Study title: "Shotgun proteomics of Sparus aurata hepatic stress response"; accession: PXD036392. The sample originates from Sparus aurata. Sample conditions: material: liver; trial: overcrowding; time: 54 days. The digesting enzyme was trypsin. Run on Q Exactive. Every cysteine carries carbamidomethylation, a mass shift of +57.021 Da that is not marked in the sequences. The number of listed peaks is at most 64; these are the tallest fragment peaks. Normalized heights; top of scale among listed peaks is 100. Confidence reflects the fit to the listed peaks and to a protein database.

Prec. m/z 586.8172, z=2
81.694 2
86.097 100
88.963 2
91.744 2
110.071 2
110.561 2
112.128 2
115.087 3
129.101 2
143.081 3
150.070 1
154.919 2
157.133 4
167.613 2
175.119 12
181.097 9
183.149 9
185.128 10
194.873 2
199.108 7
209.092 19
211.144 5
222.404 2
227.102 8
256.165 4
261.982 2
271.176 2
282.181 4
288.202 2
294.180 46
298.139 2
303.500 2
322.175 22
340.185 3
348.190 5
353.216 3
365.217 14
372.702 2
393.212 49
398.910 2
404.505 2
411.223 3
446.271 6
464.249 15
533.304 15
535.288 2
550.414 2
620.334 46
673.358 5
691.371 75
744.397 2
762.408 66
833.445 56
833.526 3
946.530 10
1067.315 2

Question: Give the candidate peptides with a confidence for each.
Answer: EPIAAASSSALR
Confidence: very high, 99%

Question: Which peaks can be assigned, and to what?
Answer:
  175.119 y1
  288.202 y2
  446.271 y4
  533.304 y5
  620.334 y6
  691.371 y7
  762.408 y8
  833.445 y9
  946.530 y10
  227.102 b2
  340.185 b3
  411.223 b4
  271.176 y2-17
  673.358 y7-18
  744.397 y8-18
  372.702 y8-18(2+)
  209.092 b2-18
  322.175 b3-18
  393.212 b4-18
  464.249 b5-18
  535.288 b6-18
  199.108 a2
  115.087 internal-AA-28
  143.081 internal-AA
  157.133 internal-IA-28
  183.149 internal-PI-28
  185.128 internal-IA
  211.144 internal-PI
  256.165 internal-IAA
  282.181 internal-PIA
  353.216 internal-PIAA
  86.097 imm. L/I

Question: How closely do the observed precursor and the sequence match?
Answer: A theoretical m/z of 586.8171 puts the error at +0.1 ppm.

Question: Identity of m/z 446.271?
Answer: The annotation at m/z 446.271 is y4, which stands for the last 4 residues (SALR), charge 1+.